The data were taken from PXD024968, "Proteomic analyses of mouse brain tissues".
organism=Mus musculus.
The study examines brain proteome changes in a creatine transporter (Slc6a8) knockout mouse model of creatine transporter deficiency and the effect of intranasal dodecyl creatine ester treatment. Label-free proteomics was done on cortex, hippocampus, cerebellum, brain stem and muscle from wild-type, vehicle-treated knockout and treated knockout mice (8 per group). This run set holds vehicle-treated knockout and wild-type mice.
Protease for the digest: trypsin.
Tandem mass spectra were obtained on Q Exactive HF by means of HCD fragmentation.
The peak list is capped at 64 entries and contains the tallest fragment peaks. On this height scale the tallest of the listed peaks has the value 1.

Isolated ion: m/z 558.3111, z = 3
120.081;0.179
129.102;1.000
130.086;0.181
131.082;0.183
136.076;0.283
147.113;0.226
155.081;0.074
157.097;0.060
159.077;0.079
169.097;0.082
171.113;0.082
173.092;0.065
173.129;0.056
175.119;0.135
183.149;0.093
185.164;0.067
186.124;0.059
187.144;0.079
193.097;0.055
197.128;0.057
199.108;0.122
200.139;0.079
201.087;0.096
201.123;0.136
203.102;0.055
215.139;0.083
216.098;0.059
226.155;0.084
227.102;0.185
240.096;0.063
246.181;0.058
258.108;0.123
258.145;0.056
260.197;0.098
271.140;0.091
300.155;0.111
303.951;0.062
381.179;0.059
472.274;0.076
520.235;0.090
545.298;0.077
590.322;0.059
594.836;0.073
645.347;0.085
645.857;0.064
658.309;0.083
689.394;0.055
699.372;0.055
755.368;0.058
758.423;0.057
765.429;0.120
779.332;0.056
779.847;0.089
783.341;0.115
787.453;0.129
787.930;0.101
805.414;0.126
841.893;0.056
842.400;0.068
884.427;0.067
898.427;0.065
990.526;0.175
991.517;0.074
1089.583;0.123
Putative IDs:
  VGNLTVVGKESDSVLR, 0.99
Mods: none
Formula: C71H125N21O25
Calculated mass: 1671.9155 Da
Matched intensity: 28%
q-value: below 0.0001
Residues whose order the peaks leave open: V1-G2, G8-K9, E10-L15
Peak labels: 175.119 is y1, 805.414 is y7, 990.526 is y9, 1089.583 is y10, 545.298 is y10++, 594.836 is y11++, 645.347 is y12++, 157.097 is b2, 271.140 is b3, 129.102 is a2